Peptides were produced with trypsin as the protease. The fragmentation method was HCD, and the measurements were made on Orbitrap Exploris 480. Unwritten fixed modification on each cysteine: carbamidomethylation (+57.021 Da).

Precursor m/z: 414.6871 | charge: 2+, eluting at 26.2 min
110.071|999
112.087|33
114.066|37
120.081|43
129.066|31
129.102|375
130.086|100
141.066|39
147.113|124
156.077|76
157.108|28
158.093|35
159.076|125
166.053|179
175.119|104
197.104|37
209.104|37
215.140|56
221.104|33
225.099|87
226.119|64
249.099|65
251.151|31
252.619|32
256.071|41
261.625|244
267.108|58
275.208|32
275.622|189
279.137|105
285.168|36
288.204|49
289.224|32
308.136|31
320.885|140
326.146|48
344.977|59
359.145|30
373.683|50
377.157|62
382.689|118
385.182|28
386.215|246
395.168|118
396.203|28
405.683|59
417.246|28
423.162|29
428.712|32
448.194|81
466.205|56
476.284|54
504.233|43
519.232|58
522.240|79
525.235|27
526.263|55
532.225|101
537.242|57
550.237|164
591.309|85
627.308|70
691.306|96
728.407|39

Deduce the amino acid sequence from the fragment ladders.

At charge 2+, a precursor m/z of 414.6871 gives a neutral mass of 827.360 Da.

Reading from the C-terminal end, the y series starts at water plus a proton (19.018):
y1 166.053: +147.035 = M(+15.99)
y2 279.137: +113.084 = L/I
y? 691.306: +412.169 = an open gap
From the last y ion to the whole peptide (MH+): 137.06 = H

b series, N-terminal residue first, counted from a proton (1.007):
b2 225.099: +224.092 = a gap that could be H + S
b3 326.146: +101.047 = T
b5 550.237: +224.091 = a gap that could be H + S
MH+ less water exceeds the last b ion by 260.12, corresponding to a gap that could be L/I + M(+15.99), or P + Y

Given the precursor mass, the b ion at 225.099 and the y ion at 691.306 break bonds that are 87.03 apart: S

What the steps support is HST{224.091}LM(+15.99); they leave the rest open. L = Leu or Ile.

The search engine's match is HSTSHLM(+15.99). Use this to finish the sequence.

224.091 = SH (calculated 224.091)
The whole peptide comes to 827.360 Da, against 827.360 measured.

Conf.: highly likely
Identified fragments: immonium H at 110.071, y1 at 166.053, a2 at 197.104, y2-CH4SO at 215.140, b2 at 225.099, b5^2 at 275.622, y2 at 279.137, b3-H2O at 308.136, b3 at 326.146, precursor-CH4SO^2 at 382.689, b4-H2O at 395.168, precursor-H2O^2 at 405.683, a5 at 522.240, b5-H2O at 532.225, b5 at 550.237, y6-CH4SO at 627.308, y6 at 691.306